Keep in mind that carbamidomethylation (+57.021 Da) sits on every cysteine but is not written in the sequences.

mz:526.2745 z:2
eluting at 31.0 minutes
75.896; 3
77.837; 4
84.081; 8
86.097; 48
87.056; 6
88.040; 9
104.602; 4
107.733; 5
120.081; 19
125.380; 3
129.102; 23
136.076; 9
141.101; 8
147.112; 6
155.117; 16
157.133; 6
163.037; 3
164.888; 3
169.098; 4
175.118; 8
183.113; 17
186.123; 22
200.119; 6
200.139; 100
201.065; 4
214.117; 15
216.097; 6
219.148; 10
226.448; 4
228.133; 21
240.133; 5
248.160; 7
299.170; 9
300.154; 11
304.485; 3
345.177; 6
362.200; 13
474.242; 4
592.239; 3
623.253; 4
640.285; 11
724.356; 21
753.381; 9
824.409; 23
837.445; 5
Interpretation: NIAIDYNTK (99%)
Modified residues: none; Monoisotopic mass: 1050.5346 Da; Explained intensity: 61%; Bonds covered: 6 of 8; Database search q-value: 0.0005; Source protein: Cholesterol oxidase (ASPBRDRAFT_204420, A0A1L9URA2); Location: 674-682; Observed mass: 1050.534 Da
What each peak is: 84.08 -> Imm-K-NH3, 86.10 -> Imm-L/I, 87.06 -> a(1), 88.04 -> Imm-D, 129.10 -> y(1)-H2O, 136.08 -> Imm-Y, 147.11 -> y(1), 200.14 -> a(2), 216.10 -> int. NT, 228.13 -> b(2), 248.16 -> y(2), 299.17 -> b(3), 300.15 -> int. AID, 345.18 -> y(3)-NH3, 362.20 -> y(3), 623.25 -> y(5)-NH3, 640.29 -> y(5), 753.38 -> y(6), 824.41 -> y(7)

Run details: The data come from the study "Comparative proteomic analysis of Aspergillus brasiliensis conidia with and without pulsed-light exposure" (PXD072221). Source species: Aspergillus brasiliensis CBS 101740. Sample conditions: strain: CBS 101740; material: conidia; treatment: pulsed light; dose: 1.24 J/cm2. Digestion enzyme: trypsin. Data were collected on Q Exactive HF.